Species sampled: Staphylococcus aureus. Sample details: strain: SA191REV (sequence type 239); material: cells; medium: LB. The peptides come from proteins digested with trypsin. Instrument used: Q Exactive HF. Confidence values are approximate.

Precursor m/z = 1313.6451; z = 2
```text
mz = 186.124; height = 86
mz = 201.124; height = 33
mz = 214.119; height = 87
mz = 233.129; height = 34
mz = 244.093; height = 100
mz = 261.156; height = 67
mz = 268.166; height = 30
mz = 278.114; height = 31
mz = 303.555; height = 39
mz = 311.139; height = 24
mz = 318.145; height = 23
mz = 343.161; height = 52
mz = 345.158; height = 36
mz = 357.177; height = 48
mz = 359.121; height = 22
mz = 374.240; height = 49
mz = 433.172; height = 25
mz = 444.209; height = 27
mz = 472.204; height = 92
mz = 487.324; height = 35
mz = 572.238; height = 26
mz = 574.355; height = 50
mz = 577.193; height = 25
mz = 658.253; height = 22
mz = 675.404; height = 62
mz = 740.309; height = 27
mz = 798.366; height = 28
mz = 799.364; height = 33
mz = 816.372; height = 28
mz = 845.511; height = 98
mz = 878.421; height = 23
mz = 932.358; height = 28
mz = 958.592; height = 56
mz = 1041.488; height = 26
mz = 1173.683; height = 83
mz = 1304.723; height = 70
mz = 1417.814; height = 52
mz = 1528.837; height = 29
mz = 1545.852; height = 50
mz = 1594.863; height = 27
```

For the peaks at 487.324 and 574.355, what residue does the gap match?
Delta = 87.031; match: serine (S) (residue mass 87.032).

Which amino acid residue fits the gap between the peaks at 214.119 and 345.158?
Taking the difference yields 131.039, in agreement with methionine (M), residue mass 131.040.

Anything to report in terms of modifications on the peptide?
No.

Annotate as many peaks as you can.
244.093 (int NE), 845.511 (y8), 214.119 (b2), 186.124 (a2), 1173.683 (y11), 1304.723 (y12), 261.156 (y2), 675.404 (y6), 958.592 (y9), 1417.814 (y13), 574.355 (y5), 1545.852 (y14), 374.240 (y3), 345.158 (b3), 487.324 (y4), 201.124 (int SL), 1528.837 (y14-NH3), 658.253 (b6-NH3), 359.121 (int NED)

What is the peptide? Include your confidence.
NVMSNEDYQQLMSQLGLTSLLNK (99%)

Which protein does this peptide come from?
Putative hemin import ATP-binding protein HrtA (G0X55_06990, A0A6G4QMP6), residues 113 to 135; number of other genes with the same peptide: 5.

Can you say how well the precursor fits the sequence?
Using the theoretical m/z of 1313.6462, one obtains an error of -0.8 ppm.

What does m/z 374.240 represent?
It is y3 at m/z 374.240: the last 3 residues (LNK), charge 1+.

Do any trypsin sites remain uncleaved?
Missed sites: 0.